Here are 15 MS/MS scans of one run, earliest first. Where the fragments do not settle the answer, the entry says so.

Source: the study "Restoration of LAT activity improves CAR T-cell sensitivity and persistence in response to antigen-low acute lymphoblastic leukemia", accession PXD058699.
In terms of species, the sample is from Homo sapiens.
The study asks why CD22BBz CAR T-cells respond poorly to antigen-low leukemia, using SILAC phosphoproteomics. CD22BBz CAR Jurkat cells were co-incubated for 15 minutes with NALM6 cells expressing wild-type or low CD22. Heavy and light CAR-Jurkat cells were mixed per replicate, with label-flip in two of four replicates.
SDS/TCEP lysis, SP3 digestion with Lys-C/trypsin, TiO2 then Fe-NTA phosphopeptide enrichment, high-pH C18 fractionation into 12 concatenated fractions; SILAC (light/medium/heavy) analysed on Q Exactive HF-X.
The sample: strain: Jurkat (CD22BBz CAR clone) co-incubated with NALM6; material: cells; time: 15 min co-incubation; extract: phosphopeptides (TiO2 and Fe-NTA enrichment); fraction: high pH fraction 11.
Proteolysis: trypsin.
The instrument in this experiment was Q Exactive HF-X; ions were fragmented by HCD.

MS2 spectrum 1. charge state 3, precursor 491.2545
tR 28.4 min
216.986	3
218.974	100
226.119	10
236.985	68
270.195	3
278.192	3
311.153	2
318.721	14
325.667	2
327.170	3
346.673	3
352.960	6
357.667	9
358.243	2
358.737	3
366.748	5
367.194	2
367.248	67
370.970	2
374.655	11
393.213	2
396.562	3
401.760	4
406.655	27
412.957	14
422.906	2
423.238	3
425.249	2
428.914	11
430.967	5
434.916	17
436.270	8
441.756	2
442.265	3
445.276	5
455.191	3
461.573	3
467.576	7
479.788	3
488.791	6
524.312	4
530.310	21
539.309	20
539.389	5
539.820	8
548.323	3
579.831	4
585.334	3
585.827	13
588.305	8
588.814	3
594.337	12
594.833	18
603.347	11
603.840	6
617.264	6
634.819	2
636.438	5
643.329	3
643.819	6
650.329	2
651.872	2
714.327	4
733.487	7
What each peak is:
m/z 539.389: y4
m/z 270.195: y4^2+
m/z 636.438: y5
m/z 318.721: y5^2+
m/z 733.487: y6
m/z 367.248: y6^2+
m/z 588.305: y10^2+
m/z 467.576: y12^3+
m/z 358.737: y6-NH3^2+
m/z 401.760: y7-H3PO4^2+
m/z 445.276: y8-H3PO4^2+
m/z 488.791: y9-H3PO4^2+
m/z 539.309: y10-H3PO4^2+
m/z 603.347: y11-H3PO4^2+
m/z 643.329: y11-H2O^2+
m/z 643.819: y11-NH3^2+
m/z 651.872: y12-H3PO4^2+
m/z 327.170: int. PQT
Best candidate: APQTSSS[+79.9663]PPPVR[+6.0201]R[+6.0201] 0.95

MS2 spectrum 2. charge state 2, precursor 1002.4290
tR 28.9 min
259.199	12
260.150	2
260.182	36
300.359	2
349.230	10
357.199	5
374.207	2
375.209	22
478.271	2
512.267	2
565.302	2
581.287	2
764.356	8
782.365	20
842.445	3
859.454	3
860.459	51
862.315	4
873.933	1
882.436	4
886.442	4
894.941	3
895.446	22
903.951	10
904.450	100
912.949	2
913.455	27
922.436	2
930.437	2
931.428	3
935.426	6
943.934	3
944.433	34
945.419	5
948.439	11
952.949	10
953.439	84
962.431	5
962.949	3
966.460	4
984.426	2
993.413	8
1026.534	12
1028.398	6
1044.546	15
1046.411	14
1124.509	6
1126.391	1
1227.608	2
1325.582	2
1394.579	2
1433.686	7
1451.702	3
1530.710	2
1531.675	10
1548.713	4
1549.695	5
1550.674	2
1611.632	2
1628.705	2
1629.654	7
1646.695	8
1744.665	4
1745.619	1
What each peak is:
m/z 349.230: y3
m/z 478.271: y4
m/z 565.302: y5
m/z 860.459: y8
m/z 1124.509: y10
m/z 1325.582: y13
m/z 1629.654: y15
m/z 1744.665: y16
m/z 260.182: b2
m/z 375.209: b3
m/z 512.267: b4
m/z 842.445: y8-H2O
m/z 1026.534: y10-H3PO4
m/z 1227.608: y13-H3PO4
m/z 1531.675: y15-H3PO4
m/z 1611.632: y15-H2O
m/z 1646.695: y16-H3PO4
m/z 357.199: b3-H2O
m/z 581.287: b5-H3PO4
m/z 782.365: b8-H3PO4
m/z 1046.411: b10-H3PO4
m/z 1126.391: b10-H2O
m/z 953.439: p-H3PO4^2+
m/z 993.413: p-H2O^2+
Best candidate: R[+6.0201]PDHS[+79.9663]GGSPS[+79.9663]PPTSEPAR[+6.0201] 0.90

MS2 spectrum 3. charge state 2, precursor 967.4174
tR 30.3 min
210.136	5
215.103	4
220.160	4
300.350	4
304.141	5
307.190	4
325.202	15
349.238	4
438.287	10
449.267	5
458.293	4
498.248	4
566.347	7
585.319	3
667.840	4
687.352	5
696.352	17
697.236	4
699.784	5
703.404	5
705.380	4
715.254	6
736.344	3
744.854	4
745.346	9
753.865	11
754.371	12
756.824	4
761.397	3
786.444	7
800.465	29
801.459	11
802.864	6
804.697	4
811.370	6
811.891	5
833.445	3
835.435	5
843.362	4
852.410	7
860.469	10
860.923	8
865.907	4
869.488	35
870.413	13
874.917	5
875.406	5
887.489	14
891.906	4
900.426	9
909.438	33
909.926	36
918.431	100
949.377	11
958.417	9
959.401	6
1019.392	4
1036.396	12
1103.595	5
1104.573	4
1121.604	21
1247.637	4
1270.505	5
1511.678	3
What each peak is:
m/z 325.202: y3
m/z 438.287: y4
m/z 566.347: y5
m/z 703.404: y6
m/z 800.465: y7
m/z 887.489: y8
m/z 1121.604: y10
m/z 745.346: y14^2+
m/z 802.864: y15^2+
m/z 215.103: b2
m/z 220.160: y2-H2O
m/z 307.190: y3-H2O
m/z 869.488: y8-H2O
m/z 1103.595: y10-H2O
m/z 1104.573: y10-NH3
m/z 1247.637: y12-H3PO4
m/z 667.840: y13-H3PO4^2+
m/z 696.352: y14-H3PO4^2+
m/z 736.344: y14-H2O^2+
m/z 753.865: y15-H3PO4^2+
m/z 860.923: y17-H3PO4^2+
m/z 715.254: b8-H3PO4
m/z 949.377: b10-H3PO4
m/z 1036.396: b11-H3PO4
m/z 1270.505: b13-H3PO4
m/z 699.784: b14-H3PO4^2+
m/z 843.362: b17-H3PO4^2+
m/z 918.431: p-H3PO4^2+
m/z 958.417: p-H2O^2+
m/z 754.371: y15-H3PO4^2+ M+1
Best candidate: DVDDGSGS[+79.9663]PHSPHQLSSK[+4.0251] 0.75; or DVDDGS[+79.9663]GSPHSPHQLSSK[+4.0251] 0.25

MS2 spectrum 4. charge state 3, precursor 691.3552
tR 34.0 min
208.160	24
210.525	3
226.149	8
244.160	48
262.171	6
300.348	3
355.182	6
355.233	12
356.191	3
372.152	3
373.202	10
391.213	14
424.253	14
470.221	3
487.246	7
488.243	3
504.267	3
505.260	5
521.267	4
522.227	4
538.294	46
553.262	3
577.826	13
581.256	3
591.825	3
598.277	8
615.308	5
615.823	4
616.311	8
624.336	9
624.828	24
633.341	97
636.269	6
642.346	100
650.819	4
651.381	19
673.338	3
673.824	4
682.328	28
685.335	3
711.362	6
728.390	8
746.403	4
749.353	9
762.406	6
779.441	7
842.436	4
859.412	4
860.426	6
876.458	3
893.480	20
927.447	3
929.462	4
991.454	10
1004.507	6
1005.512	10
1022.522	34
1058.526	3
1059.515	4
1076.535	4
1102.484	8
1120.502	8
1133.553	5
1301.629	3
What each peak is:
m/z 673.338: y6
m/z 650.819: y13^2+
m/z 262.171: y2-NH3
m/z 685.335: y14-H3PO4^2+
m/z 651.381: b14-H3PO4^2+
Best candidate: K[+4.0251]SPVGK[+4.0251]S[+79.9663]PPSTGSTYGSSQK[+4.0251] 0.15; or K[+4.0251]S[+79.9663]PVGK[+4.0251]SPPSTGSTYGSSQK[+4.0251] 0.10

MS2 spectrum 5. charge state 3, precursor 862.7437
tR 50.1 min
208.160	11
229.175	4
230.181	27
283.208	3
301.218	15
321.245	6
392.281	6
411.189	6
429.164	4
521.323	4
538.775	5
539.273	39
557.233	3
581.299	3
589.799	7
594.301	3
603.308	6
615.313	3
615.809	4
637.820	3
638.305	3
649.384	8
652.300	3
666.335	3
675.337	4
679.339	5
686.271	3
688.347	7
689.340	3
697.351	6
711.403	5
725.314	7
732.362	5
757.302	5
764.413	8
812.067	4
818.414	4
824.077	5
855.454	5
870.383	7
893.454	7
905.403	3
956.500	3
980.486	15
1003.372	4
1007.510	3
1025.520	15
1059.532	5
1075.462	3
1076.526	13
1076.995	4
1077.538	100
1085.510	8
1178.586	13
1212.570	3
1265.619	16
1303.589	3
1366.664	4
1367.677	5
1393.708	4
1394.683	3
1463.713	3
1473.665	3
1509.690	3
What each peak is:
m/z 208.160: y2
m/z 321.245: y3
m/z 392.281: y4
m/z 521.323: y5
m/z 649.384: y6
m/z 764.413: y7
m/z 893.454: y8
m/z 980.486: y9
m/z 1077.538: y10
m/z 539.273: y10^2+
m/z 1178.586: y11
m/z 589.799: y11^2+
m/z 1265.619: y12
m/z 1366.664: y13
m/z 1463.713: y14
m/z 732.362: y14^2+
m/z 301.218: b3
m/z 711.403: b7
m/z 855.454: b9
m/z 956.500: b10
m/z 1509.690: b15
m/z 1059.532: y10-H2O
m/z 283.208: b3-H2O
m/z 1025.520: b11-H3PO4
m/z 1303.589: b13-H2O
m/z 652.300: b13-H2O^2+
m/z 230.181: int. PK[+4.0251]
m/z 411.189: int. PPTD
m/z 429.164: int. PSED
m/z 1367.677: y13 M+1
Best candidate: APK[+4.0251]PPTDGSTS[+79.9663]PTSTPSEDQEALGK[+4.0251] 0.98

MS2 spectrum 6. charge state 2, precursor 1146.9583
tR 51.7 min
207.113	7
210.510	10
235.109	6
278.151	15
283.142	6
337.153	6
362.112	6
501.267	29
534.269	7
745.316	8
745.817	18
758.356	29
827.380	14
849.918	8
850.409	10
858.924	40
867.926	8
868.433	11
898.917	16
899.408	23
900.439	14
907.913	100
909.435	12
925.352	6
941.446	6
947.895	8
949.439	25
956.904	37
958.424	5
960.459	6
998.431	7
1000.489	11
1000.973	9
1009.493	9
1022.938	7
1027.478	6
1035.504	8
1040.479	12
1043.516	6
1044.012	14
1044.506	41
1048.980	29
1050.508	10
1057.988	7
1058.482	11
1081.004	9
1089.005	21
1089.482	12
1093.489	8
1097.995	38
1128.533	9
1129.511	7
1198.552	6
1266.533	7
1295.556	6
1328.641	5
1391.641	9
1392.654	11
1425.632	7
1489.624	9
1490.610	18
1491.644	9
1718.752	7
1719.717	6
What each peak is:
m/z 501.267: y4
m/z 758.356: y6
m/z 925.352: y7
m/z 956.904: y17^2+
m/z 827.380: y7-H3PO4
m/z 1266.533: y11-H3PO4
m/z 907.913: y17-H3PO4^2+
m/z 947.895: y17-H2O^2+
m/z 283.142: b3-H3PO4
m/z 534.269: b6-H3PO4
m/z 998.431: b10-H3PO4
Best candidate: AQT[+79.9663]PPGPSLS[+79.9663]GSKS[+79.9663]PC[+57.0215]PQEK 0.45; or AQT[+79.9663]PPGPSLSGS[+79.9663]KS[+79.9663]PC[+57.0215]PQEK 0.20; or AQT[+79.9663]PPGPS[+79.9663]LSGSKS[+79.9663]PC[+57.0215]PQEK 0.10

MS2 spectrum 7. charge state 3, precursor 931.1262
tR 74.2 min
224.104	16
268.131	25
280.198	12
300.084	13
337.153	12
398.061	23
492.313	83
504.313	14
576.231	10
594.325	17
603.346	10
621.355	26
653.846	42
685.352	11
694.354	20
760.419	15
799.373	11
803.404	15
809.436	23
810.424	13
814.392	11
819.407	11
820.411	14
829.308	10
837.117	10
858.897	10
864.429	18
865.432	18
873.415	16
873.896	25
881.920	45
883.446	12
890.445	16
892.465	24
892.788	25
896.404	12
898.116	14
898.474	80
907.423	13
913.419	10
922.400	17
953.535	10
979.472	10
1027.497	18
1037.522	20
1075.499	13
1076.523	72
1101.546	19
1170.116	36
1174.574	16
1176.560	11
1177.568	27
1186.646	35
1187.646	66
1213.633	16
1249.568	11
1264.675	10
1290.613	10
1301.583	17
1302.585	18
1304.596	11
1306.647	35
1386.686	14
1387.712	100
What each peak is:
m/z 492.313: y4
m/z 621.355: y5
m/z 864.429: y7
m/z 979.472: y8
m/z 1076.523: y9
m/z 1177.568: y10
m/z 1387.712: y12
m/z 694.354: y12^2+
m/z 760.419: y13^2+
m/z 1170.116: y20^2+
m/z 1213.633: y21^2+
m/z 280.198: y2-H2O
m/z 603.346: y5-H2O
m/z 685.352: y12-H2O^2+
m/z 268.131: b3-H3PO4
m/z 890.445: b9-H3PO4
m/z 1027.497: b10-H3PO4
m/z 1174.574: b11-H3PO4
m/z 653.846: b12-H3PO4^2+
m/z 809.436: b15-H3PO4^2+
m/z 1101.546: b20-H3PO4^2+
m/z 898.474: p-H3PO4^3+
m/z 865.432: y7 M+1
Best candidate: S[+79.9663]PTSPSHLTHFK[+4.0251]PLTPDQDEPPFK[+4.0251] 0.95

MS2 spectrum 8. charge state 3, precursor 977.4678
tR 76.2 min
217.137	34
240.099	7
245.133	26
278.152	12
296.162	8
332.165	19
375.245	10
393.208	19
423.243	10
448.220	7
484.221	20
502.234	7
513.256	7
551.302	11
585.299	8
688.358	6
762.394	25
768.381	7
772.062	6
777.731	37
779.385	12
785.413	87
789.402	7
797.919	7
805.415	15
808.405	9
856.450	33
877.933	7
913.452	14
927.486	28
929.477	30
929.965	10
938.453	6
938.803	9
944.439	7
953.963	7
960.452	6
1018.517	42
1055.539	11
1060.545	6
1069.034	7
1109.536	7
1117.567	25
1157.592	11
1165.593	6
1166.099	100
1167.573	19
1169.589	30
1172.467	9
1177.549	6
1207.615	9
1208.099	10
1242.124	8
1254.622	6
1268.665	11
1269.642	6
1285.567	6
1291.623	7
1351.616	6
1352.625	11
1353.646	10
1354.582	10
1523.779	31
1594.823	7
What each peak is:
m/z 423.243: y3
m/z 551.302: y4
m/z 688.358: y5
m/z 785.413: y6
m/z 393.208: y6^2+
m/z 856.450: y7
m/z 927.486: y8
m/z 1055.539: y9
m/z 1169.589: y10
m/z 585.299: y10^2+
m/z 1268.665: y11
m/z 1523.779: y14
m/z 762.394: y14^2+
m/z 1594.823: y15
m/z 797.919: y15^2+
m/z 877.933: y16^2+
m/z 913.452: y17^2+
m/z 1018.517: y19^2+
m/z 1069.034: y20^2+
m/z 1117.567: y21^2+
m/z 1166.099: y22^2+
m/z 245.133: b2
m/z 332.165: b3
m/z 278.152: y2-NH3
m/z 768.381: y6-NH3
m/z 789.402: y15-NH3^2+
m/z 1157.592: y22-NH3^2+
m/z 1207.615: y23-H3PO4^2+
m/z 502.234: b5-H3PO4
m/z 217.137: a2
m/z 296.162: int. PPT
Best candidate: MLSST[+79.9663]PPTPIAC[+57.0215]APSAVNQAAPHQQNR[+6.0201] 0.85; or MLSS[+79.9663]TPPTPIAC[+57.0215]APSAVNQAAPHQQNR[+6.0201] 0.10

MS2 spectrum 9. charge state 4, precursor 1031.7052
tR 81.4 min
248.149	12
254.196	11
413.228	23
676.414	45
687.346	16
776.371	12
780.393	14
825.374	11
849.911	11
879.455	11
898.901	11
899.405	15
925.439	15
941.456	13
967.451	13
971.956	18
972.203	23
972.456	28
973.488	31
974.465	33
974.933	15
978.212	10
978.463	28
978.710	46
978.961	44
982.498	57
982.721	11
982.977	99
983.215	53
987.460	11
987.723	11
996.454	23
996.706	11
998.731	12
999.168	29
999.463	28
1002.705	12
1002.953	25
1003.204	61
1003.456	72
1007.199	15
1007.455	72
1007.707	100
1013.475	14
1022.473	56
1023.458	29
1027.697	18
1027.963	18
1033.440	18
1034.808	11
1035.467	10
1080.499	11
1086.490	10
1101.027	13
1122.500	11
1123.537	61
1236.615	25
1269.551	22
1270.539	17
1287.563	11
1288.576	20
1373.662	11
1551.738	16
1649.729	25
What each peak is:
m/z 780.393: y6
m/z 879.455: y7
m/z 1123.537: y9
m/z 1236.615: y10
m/z 1373.662: y11
m/z 687.346: y11^2+
m/z 972.456: y16^2+
m/z 1101.027: y18^2+
m/z 1034.808: y26^3+
m/z 1007.199: p-H3PO4^4+
Best candidate: K[+4.0251]ELNS[+79.9663]NHDGADETS[+79.9663]EK[+4.0251]EQQEAIEHIDEVQNEIDR[+6.0201] 0.30; or K[+4.0251]ELNSNHDGADET[+79.9663]S[+79.9663]EK[+4.0251]EQQEAIEHIDEVQNEIDR[+6.0201] 0.15; or K[+4.0251]ELNS[+79.9663]NHDGADET[+79.9663]SEK[+4.0251]EQQEAIEHIDEVQNEIDR[+6.0201] 0.15

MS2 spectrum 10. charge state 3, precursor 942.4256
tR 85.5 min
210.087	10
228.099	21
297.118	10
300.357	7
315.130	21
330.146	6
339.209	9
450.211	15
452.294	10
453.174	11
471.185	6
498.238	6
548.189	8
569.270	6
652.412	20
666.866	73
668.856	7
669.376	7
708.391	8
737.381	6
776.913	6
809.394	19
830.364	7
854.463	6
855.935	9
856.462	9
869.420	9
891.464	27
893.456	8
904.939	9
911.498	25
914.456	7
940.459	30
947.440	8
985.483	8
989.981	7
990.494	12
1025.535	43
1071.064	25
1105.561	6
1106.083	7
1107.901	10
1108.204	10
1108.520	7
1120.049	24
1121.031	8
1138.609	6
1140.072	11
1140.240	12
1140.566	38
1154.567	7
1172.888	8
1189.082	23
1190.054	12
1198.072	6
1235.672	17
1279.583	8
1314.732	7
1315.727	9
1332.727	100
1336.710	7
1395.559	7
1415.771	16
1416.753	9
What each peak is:
m/z 339.209: y3
m/z 452.294: y4
m/z 652.412: y6
m/z 854.463: y8
m/z 911.498: y9
m/z 1025.535: y10
m/z 1235.672: y12
m/z 1332.727: y13
m/z 666.866: y13^2+
m/z 869.420: y16^2+
m/z 904.939: y17^2+
m/z 940.459: y18^2+
m/z 1120.049: y21^2+
m/z 1415.771: y14-H3PO4
m/z 708.391: y14-H3PO4^2+
m/z 776.913: y15-H3PO4^2+
m/z 891.464: y18-H3PO4^2+
m/z 1071.064: y21-H3PO4^2+
m/z 1154.567: y22-H3PO4^2+
m/z 1198.072: y23-H3PO4^2+
m/z 228.099: b3-H2O
m/z 315.130: b4-H2O
m/z 1395.559: b14-H3PO4
Best candidate: GSTSSS[+79.9663]PYVAASHT[+79.9663]PPINGSDSILGTR[+6.0201] 0.70; or GSTSSS[+79.9663]PYVAAS[+79.9663]HTPPINGSDSILGTR[+6.0201] 0.20

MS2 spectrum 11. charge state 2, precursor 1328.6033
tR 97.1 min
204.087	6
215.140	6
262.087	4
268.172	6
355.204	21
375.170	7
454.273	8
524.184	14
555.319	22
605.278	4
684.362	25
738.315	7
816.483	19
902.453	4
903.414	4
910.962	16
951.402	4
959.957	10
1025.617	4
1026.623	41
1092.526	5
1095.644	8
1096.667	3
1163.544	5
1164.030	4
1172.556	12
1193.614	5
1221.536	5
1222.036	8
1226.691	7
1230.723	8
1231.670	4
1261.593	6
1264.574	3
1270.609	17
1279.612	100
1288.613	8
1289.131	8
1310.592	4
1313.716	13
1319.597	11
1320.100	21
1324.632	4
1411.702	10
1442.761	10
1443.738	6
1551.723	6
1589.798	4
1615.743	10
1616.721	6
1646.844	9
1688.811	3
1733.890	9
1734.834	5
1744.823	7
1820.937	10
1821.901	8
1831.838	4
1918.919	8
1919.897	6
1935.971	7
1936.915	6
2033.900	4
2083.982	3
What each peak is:
m/z 268.172: y2
m/z 355.204: y3
m/z 454.273: y4
m/z 555.319: y5
m/z 684.362: y6
m/z 816.483: y7
m/z 1026.623: y9
m/z 1193.614: y10
m/z 1411.702: y12
m/z 1744.823: y15
m/z 1831.838: y16
m/z 959.957: y17^2+
m/z 2033.900: y18
m/z 1221.536: y21^2+
m/z 215.140: b2
m/z 375.170: b3
m/z 738.315: b6
m/z 1095.644: y10-H3PO4
m/z 1226.691: y11-H3PO4
m/z 1313.716: y12-H3PO4
m/z 1442.761: y13-H3PO4
m/z 1646.844: y15-H3PO4
m/z 1733.890: y16-H3PO4
m/z 1820.937: y17-H3PO4
m/z 910.962: y17-H3PO4^2+
m/z 1092.526: y20-H3PO4^2+
m/z 1172.556: y21-H3PO4^2+
m/z 605.278: b5-H2O
m/z 951.402: b9-H2O
m/z 1279.612: p-H3PO4^2+
m/z 1319.597: p-H2O^2+
m/z 1320.100: p-NH3^2+
m/z 262.087: int. C[+57.0215]T
m/z 524.184: int. C[+57.0215]TFD
m/z 1222.036: y21^2+ M+1
Best candidate: TIC[+57.0215]TFDSSGFESMS[+79.9663]PIK[+4.0251]ETVSSR[+6.0201] 0.99

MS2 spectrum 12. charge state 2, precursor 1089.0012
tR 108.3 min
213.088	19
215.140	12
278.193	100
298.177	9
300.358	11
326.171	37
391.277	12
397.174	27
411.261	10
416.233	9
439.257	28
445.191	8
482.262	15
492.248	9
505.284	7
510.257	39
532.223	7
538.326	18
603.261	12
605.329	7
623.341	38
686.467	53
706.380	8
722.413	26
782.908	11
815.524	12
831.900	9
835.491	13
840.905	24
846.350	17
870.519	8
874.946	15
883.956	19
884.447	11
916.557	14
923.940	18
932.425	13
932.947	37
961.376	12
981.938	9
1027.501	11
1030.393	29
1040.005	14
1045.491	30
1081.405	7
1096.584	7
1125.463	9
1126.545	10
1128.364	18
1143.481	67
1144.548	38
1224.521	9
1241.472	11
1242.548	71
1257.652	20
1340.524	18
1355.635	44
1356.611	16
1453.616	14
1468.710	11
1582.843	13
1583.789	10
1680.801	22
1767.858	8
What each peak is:
m/z 278.193: y2
m/z 445.191: y3
m/z 532.223: y4
m/z 603.261: y5
m/z 846.350: y7
m/z 961.376: y8
m/z 1128.364: y9
m/z 1241.472: y10
m/z 1340.524: y11
m/z 1453.616: y12
m/z 981.938: y17^2+
m/z 215.140: b2
m/z 505.284: y5-H3PO4
m/z 1030.393: y9-H3PO4
m/z 1143.481: y10-H3PO4
m/z 1242.548: y11-H3PO4
m/z 1355.635: y12-H3PO4
m/z 1468.710: y13-H3PO4
m/z 1680.801: y15-H3PO4
m/z 840.905: y15-H3PO4^2+
m/z 1767.858: y16-H3PO4
m/z 932.947: y17-H3PO4^2+
m/z 706.380: b7-H2O
m/z 1040.005: p-H3PO4^2+
m/z 213.088: int. PD
m/z 326.171: int. PDI
m/z 397.174: int. PSPD
m/z 439.257: int. PDII
m/z 510.257: int. PSPDI
m/z 538.326: int. PDIIV
m/z 623.341: int. PSPDII
Best candidate: LTPSPDIIVLS[+79.9663]DNEASS[+79.9663]PR[+6.0201] 0.99

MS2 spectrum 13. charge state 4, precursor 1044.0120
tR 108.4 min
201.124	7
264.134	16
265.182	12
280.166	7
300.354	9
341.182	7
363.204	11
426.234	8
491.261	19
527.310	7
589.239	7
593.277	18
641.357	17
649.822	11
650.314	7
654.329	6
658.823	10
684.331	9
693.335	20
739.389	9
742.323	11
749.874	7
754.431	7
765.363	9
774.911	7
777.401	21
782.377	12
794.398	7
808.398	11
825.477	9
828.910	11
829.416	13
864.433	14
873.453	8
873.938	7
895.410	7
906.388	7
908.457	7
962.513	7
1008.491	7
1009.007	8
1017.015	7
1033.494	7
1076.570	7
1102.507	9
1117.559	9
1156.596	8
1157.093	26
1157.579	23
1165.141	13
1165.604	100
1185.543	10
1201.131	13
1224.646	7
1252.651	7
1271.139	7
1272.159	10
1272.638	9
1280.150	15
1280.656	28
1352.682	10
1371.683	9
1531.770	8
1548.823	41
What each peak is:
m/z 265.182: y2
m/z 527.310: y4
m/z 641.357: y5
m/z 754.431: y6
m/z 825.477: y7
m/z 1076.570: y9
m/z 1352.682: y11
m/z 1548.823: y13
m/z 774.911: y13^2+
m/z 1017.015: y17^2+
m/z 1165.604: y20^2+
m/z 777.401: y20^3+
m/z 1201.131: y21^2+
m/z 1280.150: y23^2+
m/z 1117.559: y30^3+
m/z 589.239: b5
m/z 1531.770: y13-NH3
m/z 1008.491: y17-NH3^2+
m/z 1156.596: y20-H2O^2+
m/z 1157.093: y20-NH3^2+
m/z 1271.139: y23-H2O^2+
m/z 1371.683: y25-NH3^2+
m/z 264.134: b3-H3PO4
m/z 363.204: b4-H3PO4
m/z 491.261: b5-H3PO4
m/z 906.388: b8-H3PO4
m/z 1102.507: b10-H3PO4
m/z 658.823: b12-H3PO4^2+
m/z 742.323: b13-H2O^2+
m/z 201.124: int. VT
m/z 426.234: int. PSLQ
m/z 1280.656: y23^2+ M+1
Best candidate: S[+79.9663]PPVQPHT[+79.9663]PVTISLGTAPSLQNNQPVEFNHAINYVNK[+4.0251] 0.95

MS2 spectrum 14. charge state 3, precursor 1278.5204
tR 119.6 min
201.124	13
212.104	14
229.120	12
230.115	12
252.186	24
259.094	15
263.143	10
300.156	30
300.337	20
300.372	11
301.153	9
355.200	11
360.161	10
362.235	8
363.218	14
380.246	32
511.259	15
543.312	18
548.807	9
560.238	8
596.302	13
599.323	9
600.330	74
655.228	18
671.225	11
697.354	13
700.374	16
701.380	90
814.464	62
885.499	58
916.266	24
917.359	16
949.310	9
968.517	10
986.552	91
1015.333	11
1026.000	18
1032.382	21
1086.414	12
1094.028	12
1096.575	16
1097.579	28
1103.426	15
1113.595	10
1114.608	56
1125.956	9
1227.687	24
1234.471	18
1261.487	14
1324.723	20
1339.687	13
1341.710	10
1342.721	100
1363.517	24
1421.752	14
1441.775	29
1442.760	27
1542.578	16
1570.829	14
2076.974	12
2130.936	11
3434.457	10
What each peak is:
m/z 252.186: y2
m/z 380.246: y3
m/z 543.312: y4
m/z 600.330: y5
m/z 701.380: y6
m/z 814.464: y7
m/z 885.499: y8
m/z 986.552: y9
m/z 1114.608: y10
m/z 1227.687: y11
m/z 1342.721: y12
m/z 1441.775: y13
m/z 1570.829: y14
m/z 300.156: b3
m/z 560.238: b5
m/z 917.359: b8
m/z 1032.382: b9
m/z 1103.426: b10
m/z 1542.578: b13
m/z 362.235: y3-H2O
m/z 363.218: y3-NH3
m/z 1097.579: y10-NH3
m/z 548.807: y10-H2O^2+
m/z 1324.723: y12-H2O
m/z 1086.414: b10-NH3
m/z 201.124: int. EV-CO
m/z 212.104: int. QT-H2O
m/z 229.120: int. EV
m/z 230.115: int. QT
m/z 259.094: int. EE
m/z 301.153: int. QTA
Best candidate: GELMENDQDAM[+15.9949]EYS[+79.9663]S[+79.9663]EEEEVDLQTALTGYQTK[+4.0251] 0.75; or GELMENDQDAM[+15.9949]EY[+79.9663]S[+79.9663]SEEEEVDLQTALTGYQTK[+4.0251] 0.05; or GELMENDQDAM[+15.9949]EY[+79.9663]SS[+79.9663]EEEEVDLQTALTGYQTK[+4.0251] 0.05

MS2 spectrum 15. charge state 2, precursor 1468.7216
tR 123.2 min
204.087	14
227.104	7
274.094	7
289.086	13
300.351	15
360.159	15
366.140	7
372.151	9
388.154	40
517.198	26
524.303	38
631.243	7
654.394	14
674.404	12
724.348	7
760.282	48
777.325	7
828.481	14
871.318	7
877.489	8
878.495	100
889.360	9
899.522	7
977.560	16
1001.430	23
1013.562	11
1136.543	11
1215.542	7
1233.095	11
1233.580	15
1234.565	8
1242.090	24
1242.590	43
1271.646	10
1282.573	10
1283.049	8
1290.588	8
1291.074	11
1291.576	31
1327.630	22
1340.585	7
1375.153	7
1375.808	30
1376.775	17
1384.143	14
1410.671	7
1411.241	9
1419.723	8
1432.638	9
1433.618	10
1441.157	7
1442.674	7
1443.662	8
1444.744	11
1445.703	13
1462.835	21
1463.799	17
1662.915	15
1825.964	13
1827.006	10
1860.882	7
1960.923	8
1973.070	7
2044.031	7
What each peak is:
m/z 524.303: y4
m/z 878.495: y8
m/z 977.560: y9
m/z 1462.835: y14
m/z 1662.915: y16
m/z 1825.964: y17
m/z 1973.070: y18
m/z 1013.562: y19-H2O^2+
m/z 1419.723: p-H3PO4^2+
Best candidate: T[+79.9663]PASPSSANAFYSLSPSTLVPSGLPEFK[+4.0251] 0.55; or TPAS[+79.9663]PSSANAFYSLSPSTLVPSGLPEFK[+4.0251] 0.30